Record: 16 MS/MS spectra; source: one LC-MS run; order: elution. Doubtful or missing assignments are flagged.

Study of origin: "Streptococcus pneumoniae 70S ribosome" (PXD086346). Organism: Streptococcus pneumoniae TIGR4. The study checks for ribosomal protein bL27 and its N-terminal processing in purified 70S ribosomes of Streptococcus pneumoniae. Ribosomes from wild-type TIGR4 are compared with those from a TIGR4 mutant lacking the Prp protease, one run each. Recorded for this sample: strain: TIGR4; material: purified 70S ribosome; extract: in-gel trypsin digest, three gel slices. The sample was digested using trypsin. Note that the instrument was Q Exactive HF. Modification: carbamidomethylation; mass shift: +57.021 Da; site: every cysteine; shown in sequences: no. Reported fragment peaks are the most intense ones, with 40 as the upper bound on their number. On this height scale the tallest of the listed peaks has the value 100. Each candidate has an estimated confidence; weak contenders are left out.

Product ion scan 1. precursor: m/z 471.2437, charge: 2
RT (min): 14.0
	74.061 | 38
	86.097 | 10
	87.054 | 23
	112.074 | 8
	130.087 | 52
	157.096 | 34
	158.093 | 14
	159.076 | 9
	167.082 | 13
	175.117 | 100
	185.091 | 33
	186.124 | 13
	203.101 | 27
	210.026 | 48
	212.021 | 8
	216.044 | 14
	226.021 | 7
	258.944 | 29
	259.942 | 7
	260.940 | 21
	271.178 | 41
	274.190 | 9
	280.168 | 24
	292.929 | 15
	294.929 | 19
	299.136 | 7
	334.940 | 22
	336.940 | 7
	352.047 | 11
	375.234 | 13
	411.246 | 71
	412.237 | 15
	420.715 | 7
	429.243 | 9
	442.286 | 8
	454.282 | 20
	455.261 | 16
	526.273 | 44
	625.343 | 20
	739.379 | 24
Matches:
  TTNVDHVR (confidence 99%)
PTMs: none
Explained intensity: 46%
Protein: Amino acid ABC transporter, ATP-binding protein (SP_1242, A0A0H2UQ97)
Fragment matches: 175.117 = y1 | 411.246 = y3 | 526.273 = y4 | 74.061 = a1 | 185.091 = b2-H2O | 203.101 = b2 | 739.379 = y6 | 87.054 = immonium N | 625.343 = y5 | 158.093 = y1-NH3 | 274.190 = y2 | 299.136 = b3-H2O | 420.715 = y7^2

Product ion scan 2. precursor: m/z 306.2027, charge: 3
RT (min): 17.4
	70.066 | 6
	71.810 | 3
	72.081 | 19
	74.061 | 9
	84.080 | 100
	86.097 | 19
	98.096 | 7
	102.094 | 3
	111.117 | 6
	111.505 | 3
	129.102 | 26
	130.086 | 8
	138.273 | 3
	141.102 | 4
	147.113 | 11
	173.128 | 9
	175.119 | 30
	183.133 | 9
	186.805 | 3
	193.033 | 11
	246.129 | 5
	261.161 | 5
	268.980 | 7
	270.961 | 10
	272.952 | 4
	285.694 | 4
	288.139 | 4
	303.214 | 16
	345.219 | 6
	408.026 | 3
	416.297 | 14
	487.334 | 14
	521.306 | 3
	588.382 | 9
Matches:
  KVTTAIKR (confidence 99%)
PTMs: none
Explained intensity: 60%
Protein: Small ribosomal subunit protein bS18 (rpsR, P66472)
Fragment matches: 84.080 = immonium K-NH3 | 175.119 = y1 | 72.081 = immonium V | 86.097 = immonium L/I | 303.214 = y2 | 416.297 = y3 | 487.334 = y4 | 588.382 = y5 | 74.061 = immonium T | 345.219 = y6^2

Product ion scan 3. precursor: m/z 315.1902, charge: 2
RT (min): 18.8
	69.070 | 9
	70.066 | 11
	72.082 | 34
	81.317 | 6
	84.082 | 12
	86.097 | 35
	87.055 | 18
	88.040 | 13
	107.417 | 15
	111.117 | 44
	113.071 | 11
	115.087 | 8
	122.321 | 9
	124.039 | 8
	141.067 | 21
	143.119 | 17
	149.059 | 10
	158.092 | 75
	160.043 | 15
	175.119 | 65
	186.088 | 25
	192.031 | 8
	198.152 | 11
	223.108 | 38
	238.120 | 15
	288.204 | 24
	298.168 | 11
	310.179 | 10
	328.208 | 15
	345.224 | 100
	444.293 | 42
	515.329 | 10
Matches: unknown

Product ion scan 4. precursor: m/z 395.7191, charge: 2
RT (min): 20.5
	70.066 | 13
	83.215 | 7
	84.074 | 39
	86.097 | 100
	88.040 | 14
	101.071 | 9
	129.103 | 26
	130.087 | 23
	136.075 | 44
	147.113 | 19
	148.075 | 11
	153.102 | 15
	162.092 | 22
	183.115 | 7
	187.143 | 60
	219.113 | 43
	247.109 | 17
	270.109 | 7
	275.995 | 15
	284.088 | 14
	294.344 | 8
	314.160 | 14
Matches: no confident match

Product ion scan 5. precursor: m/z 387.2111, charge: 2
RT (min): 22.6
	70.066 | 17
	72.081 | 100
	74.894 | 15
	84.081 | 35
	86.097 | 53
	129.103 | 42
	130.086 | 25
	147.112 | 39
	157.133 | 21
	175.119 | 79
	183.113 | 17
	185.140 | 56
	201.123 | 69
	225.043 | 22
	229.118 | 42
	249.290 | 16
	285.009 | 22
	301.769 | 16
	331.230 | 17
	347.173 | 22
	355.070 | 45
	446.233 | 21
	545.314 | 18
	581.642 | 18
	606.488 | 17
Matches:
  VEVVGDR (confidence 70%)
  anything else (confidence 30%)
Fragment matches: 72.081 = immonium V | 175.119 = y1 | 201.123 = a2 | 229.118 = b2 | 347.173 = y3 | 446.233 = y4 | 545.314 = y5

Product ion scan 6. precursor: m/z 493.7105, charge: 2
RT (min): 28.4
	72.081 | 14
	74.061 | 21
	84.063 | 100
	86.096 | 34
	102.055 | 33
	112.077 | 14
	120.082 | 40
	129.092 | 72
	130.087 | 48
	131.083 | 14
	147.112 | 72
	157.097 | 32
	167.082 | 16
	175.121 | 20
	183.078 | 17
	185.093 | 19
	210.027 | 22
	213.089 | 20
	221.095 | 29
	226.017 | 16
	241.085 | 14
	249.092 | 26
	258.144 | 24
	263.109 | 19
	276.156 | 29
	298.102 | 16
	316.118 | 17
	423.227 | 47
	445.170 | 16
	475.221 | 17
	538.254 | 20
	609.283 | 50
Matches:
  M[Oxidation]TEADFEK (confidence 99%)
PTMs: oxidation on M1
Explained intensity: 52%
Protein: 3-oxoacyl-[acyl-carrier-protein] reductase (fabG, A0A0H2UNR2)
Fragment matches: 147.112 = y1 | 609.283 = y5 | 130.087 = y1-NH3 | 423.227 = y3 | 120.082 = immonium F | 102.055 = immonium E | 276.156 = y2 | 221.095 = a2 | 249.092 = b2 | 258.144 = y2-H2O | 74.061 = immonium T | 538.254 = y4 | 185.093 = b2-CH4SO | 316.118 = int. EAD | 298.102 = int. EAD-H2O

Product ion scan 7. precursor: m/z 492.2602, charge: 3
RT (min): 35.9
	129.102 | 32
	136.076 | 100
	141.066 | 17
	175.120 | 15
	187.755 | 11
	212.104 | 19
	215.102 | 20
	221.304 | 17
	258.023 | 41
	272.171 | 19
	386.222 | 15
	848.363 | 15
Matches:
  KQIEKEFADNPR (confidence 90%)
PTMs: none
Explained intensity: 15%
Protein: UPF0154 protein SP_1882 (SP_1882, P67293)
Fragment matches: 272.171 = y2 | 175.120 = y1 | 386.222 = y3

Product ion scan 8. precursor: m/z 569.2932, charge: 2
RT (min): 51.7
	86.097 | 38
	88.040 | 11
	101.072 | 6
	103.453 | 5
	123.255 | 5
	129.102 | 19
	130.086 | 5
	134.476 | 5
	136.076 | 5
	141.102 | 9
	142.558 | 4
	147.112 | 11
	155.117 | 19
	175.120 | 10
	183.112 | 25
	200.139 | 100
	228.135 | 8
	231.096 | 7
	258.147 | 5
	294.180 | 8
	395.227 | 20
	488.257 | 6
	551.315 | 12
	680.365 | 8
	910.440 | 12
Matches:
  NITEEGVTFK (confidence 99%)
PTMs: none
Explained intensity: 67%
Protein: Queuine tRNA-ribosyltransferase (tgt, P66907)
Fragment matches: 200.139 = a2 | 86.097 = immonium L/I | 395.227 = y3 | 129.102 = y1-H2O | 551.315 = y5 | 910.440 = y8 | 147.112 = y1 | 294.180 = y2 | 228.135 = b2 | 231.096 = int. TE | 130.086 = y1-NH3

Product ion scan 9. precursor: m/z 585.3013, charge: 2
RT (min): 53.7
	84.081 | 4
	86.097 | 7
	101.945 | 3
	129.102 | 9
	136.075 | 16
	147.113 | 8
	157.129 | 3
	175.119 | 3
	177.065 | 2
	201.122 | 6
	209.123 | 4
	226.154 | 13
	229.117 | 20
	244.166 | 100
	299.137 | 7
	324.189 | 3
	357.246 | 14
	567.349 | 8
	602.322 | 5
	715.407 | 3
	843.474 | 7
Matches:
  YYGAIGELQR (confidence 90%)
PTMs: none
Explained intensity: 20%
Fragment matches: 136.075 = immonium Y | 299.137 = a2 | 86.097 = immonium L/I | 843.474 = y8 | 602.322 = y5 | 175.119 = y1 | 715.407 = y6

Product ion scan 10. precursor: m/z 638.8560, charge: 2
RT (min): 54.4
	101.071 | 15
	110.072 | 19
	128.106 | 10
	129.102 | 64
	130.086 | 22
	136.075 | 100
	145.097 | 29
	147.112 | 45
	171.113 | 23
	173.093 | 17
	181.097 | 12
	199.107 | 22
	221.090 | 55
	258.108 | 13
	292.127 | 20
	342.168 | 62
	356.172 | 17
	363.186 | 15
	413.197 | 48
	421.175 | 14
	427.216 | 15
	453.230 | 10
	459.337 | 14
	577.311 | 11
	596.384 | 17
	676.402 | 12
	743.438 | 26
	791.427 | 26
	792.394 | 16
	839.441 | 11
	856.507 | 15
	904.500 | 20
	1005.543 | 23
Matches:
  YGAEIFHALKK (confidence 99%)
PTMs: none
Explained intensity: 46%
Protein: Enolase (eno, Q97QS2)
Fragment matches: 136.075 = immonium Y | 129.102 = y1-H2O | 221.090 = b2 | 147.112 = y1 | 130.086 = y1-NH3 | 292.127 = b3 | 110.072 = immonium H | 356.172 = int. FHA | 596.384 = y5 | 421.175 = b4 | 258.108 = int. GAE

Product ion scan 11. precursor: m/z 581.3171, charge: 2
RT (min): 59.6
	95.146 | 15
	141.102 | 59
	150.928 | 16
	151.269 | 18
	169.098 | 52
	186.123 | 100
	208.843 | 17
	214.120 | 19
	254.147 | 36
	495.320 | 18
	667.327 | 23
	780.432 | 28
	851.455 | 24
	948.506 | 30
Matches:
  NVPALYSEIR (confidence 90%)
PTMs: none
Explained intensity: 68%
Protein: Stress response regulator gls24 homolog (SP_1804, A0A0H2URD5)
Fragment matches: 186.123 = a2 | 141.102 = int. PA-CO | 169.098 = int. PA | 948.506 = y8 | 780.432 = y6 | 851.455 = y7 | 214.120 = b2

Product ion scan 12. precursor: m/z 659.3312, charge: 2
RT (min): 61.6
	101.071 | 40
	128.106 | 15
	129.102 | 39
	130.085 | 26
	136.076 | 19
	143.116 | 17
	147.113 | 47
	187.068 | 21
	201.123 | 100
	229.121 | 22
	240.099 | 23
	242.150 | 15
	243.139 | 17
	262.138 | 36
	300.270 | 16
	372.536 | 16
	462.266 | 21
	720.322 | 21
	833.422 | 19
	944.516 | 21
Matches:
  DLQQLEETVDK (confidence 90%)
PTMs: none
Explained intensity: 62%
Protein: Spermidine/putrescine ABC transporter, spermidine/putrescine-binding protein (potD, A0A0H2UQH7)
Fragment matches: 201.123 = a2 | 147.113 = y1 | 101.071 = immonium Q | 129.102 = y1-H2O | 262.138 = y2 | 130.085 = y1-NH3 | 229.121 = b2 | 833.422 = y7 | 242.150 = int. LQ

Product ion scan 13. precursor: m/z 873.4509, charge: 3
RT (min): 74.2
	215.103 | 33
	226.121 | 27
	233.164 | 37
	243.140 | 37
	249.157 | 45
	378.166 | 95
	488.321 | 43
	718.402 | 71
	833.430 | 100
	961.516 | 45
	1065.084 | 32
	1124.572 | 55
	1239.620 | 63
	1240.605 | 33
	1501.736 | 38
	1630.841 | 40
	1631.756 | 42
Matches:
  VDYIAANKIEYVDYKDTELLSR (confidence 90%)
PTMs: none
Explained intensity: 58%
Protein: Small ribosomal subunit protein bS18 (rpsR, P66472)
Fragment matches: 833.430 = y7 | 378.166 = b3 | 718.402 = y6 | 1239.620 = y10 | 961.516 = y8 | 488.321 = y4 | 1501.736 = y12 | 215.103 = b2

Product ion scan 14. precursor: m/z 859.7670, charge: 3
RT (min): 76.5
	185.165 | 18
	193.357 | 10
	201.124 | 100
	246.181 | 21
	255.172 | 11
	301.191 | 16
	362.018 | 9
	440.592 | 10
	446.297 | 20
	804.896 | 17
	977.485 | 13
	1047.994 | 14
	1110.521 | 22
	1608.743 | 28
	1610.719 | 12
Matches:
  TVVIATGVNNPENYKDDWDSIVK (confidence 60%)
  anything else (confidence 40%)
Fragment matches: 201.124 = b2 | 1608.743 = y13 | 246.181 = y2 | 446.297 = y4

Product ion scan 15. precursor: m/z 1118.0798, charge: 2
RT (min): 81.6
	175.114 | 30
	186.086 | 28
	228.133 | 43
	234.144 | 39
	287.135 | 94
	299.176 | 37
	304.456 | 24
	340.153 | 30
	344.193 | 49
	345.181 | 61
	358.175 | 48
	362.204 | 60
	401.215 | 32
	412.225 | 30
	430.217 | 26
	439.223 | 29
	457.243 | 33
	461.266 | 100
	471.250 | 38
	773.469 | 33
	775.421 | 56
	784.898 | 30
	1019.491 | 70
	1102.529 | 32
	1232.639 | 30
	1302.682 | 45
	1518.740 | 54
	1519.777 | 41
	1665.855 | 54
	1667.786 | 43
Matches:
  VATGQLFTDALVEDSNIVQSK (confidence 90%)
PTMs: none
Explained intensity: 62%
Protein: Ribosome hibernation promoting factor (yfiA, A0A0H2US65)
Fragment matches: 461.266 = y4 | 287.135 = int. TGQ | 1019.491 = y9 | 345.181 = y3-NH3 | 362.204 = y3 | 775.421 = y7 | 1518.740 = y14 | 1665.855 = y15 | 344.193 = y3-H2O | 1302.682 = y12 | 228.133 = int. NI | 234.144 = y2 | 457.243 = b5 | 439.223 = b5-H2O | 186.086 = int. GQ

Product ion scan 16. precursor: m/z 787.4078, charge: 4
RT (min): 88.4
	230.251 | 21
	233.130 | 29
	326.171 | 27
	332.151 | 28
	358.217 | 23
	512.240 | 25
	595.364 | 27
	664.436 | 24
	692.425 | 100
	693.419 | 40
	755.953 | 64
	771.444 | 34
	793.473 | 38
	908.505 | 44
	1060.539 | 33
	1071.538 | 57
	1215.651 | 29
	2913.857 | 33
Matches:
  FPGTTLDKIEIPLDDGSYIYDTPGIIHR (confidence 60%)
  anything else (confidence 40%)
Fragment matches: 692.425 = y6 | 1071.538 = y9 | 908.505 = y8 | 793.473 = y7 | 1215.651 = b11 | 595.364 = y5 | 326.171 = int. PLD